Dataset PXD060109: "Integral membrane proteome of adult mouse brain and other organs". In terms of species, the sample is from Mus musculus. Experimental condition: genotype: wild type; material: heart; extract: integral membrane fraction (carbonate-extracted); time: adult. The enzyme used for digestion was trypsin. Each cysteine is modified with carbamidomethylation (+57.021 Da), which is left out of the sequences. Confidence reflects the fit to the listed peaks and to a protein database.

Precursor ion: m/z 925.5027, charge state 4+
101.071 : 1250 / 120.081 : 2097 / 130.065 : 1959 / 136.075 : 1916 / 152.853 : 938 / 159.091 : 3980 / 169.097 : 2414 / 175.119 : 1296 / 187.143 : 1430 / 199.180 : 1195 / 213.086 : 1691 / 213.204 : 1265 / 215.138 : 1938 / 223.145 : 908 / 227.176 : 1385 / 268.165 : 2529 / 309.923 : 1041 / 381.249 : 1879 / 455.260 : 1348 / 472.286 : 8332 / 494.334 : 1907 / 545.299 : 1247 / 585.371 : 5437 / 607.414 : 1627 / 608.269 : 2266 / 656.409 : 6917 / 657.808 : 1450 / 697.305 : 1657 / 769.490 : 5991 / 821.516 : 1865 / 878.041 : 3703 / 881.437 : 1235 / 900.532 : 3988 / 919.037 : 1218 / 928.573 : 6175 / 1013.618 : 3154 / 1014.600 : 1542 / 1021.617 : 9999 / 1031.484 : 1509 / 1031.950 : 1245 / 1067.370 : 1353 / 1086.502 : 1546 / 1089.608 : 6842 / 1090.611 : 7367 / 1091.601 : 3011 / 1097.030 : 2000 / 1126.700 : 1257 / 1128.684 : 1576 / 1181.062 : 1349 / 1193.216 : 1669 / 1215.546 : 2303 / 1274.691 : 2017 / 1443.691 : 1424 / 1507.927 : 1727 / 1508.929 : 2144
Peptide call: no peptide assigned
Precursor neutral mass: 3697.982 Da